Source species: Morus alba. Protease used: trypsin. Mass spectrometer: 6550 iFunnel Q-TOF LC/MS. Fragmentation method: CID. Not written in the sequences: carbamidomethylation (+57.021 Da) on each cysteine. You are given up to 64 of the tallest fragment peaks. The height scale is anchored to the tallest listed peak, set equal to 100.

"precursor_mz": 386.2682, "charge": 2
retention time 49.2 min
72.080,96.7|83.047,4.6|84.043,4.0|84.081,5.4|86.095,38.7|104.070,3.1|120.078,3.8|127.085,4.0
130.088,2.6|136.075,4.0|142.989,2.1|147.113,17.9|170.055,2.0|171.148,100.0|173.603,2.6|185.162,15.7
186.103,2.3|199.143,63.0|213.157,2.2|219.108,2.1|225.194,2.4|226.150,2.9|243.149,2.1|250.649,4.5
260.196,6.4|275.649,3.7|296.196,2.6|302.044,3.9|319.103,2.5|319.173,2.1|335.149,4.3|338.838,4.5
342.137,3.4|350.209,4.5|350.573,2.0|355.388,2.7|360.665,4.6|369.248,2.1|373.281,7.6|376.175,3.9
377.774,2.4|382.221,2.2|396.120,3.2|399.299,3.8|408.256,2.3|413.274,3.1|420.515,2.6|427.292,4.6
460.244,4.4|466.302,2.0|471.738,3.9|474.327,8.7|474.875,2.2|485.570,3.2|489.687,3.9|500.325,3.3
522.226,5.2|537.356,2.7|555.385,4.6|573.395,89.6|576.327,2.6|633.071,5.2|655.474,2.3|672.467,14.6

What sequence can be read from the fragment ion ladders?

Since the precursor at m/z 386.2682 has charge 2+, its neutral mass is 770.522 Da.

y-ion ladder, read starting at the C-terminus, from H2O plus a proton (19.018):
y1 147.113: +128.095 = K
y2 260.196: +113.083 = L/I
y3 373.281: +113.085 = L/I
y4 474.327: +101.046 = T
y5 573.395: +99.068 = V
y6 672.467: +99.072 = V
Remainder from the last y ion to MH+: 99.06 = V

Match = VVVTLIK, mass (calc.) = 770.527 Da. The masses do not tell L from I, so that choice is not read from the ladders.

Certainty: strong
Fragment annotation: [(72.080, "V immonium"), (84.081, "K-NH3 immonium"), (86.095, "L/I immonium"), (130.088, "y1-NH3"), (147.113, "y1"), (171.148, "a2"), (199.143, "b2"), (260.196, "y2"), (373.281, "y3"), (413.274, "internal VVTL"), (427.292, "internal VTLI"), (474.327, "y4"), (555.385, "y5-H2O"), (573.395, "y5"), (672.467, "y6")]